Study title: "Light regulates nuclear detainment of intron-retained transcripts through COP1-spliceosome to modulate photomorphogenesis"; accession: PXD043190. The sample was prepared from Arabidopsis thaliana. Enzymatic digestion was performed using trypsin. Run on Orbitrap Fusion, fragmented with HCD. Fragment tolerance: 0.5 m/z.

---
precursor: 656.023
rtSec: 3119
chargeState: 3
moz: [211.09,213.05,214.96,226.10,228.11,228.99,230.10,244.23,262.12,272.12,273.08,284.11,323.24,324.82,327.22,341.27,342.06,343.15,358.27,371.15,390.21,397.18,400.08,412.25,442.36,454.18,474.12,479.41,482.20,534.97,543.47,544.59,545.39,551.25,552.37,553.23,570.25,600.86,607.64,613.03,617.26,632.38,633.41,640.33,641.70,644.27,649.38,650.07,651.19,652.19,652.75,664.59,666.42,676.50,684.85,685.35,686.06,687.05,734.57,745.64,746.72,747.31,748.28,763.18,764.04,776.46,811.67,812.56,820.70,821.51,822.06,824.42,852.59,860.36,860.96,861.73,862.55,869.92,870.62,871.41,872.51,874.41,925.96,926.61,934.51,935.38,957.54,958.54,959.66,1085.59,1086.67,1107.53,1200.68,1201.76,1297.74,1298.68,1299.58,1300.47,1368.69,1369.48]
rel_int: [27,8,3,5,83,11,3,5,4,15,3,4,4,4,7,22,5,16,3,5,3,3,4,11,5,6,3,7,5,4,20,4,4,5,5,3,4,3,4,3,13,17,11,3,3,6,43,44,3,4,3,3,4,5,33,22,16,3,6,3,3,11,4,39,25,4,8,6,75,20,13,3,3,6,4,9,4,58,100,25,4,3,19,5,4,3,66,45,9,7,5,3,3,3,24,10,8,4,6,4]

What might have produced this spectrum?
VQVDGVAPDKPLDSAVLSR (0.99)

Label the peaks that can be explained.
262.12  y2
545.39  y5
632.38  y6
747.31  y7
860.36  y8
957.54  y9
479.41  y9^2+
1085.59  y10
543.47  y10^2+
1200.68  y11
600.86  y11^2+
1297.74  y12
649.38  y12^2+
1368.69  y13
684.85  y13^2+
734.57  y14^2+
763.18  y15^2+
820.70  y16^2+
869.92  y17^2+
228.11  b2
327.22  b3
442.36  b4
211.09  b2-17
482.20  b5-17
748.28  y7 13C
958.54  y9 13C
1086.67  y10 13C
1298.68  y12 13C

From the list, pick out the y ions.
y2, y5, y6, y7, y8, y9, y10, y11, y12, y13, y14, y15, y16 and y17.